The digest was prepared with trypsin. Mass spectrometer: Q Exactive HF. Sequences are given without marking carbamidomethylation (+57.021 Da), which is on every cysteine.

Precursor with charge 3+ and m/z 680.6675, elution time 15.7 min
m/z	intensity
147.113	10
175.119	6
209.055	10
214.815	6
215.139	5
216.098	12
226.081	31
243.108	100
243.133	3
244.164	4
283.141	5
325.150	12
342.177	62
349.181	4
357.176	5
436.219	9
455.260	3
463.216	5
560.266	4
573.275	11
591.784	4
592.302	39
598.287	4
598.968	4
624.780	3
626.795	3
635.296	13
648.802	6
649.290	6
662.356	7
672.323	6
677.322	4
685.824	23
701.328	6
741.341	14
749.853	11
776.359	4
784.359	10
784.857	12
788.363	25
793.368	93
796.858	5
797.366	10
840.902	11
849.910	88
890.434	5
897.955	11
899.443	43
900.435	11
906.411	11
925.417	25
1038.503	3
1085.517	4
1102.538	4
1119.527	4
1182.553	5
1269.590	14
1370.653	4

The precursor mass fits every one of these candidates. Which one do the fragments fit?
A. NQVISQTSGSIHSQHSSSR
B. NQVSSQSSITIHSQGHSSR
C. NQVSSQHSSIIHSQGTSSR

Candidate A. Count of matched b and y ions: 22 for A, 6 for B and 6 for C.

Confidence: 0.99
Ion assignments:
y1: 175.12
y3: 349.18
y4: 436.22
y5: 573.28
y6: 701.33
y7: 788.36
y8: 925.42
y8++: 463.22
y9: 1038.50
y11: 1182.55
y11++: 591.78
y12: 1269.59
y12++: 635.30
y13: 1370.65
y13++: 685.82
y14++: 749.85
y15++: 793.37
y16++: 849.91
y17++: 899.44
b2: 243.11
b3: 342.18
b4: 455.26
y12-NH3++: 626.80
y14-NH3++: 741.34
y15-H2O++: 784.36
y15-NH3++: 784.86
y16-H2O++: 840.90
y17-H2O++: 890.43
b2-NH3: 226.08
b3-NH3: 325.15
int SQ: 216.10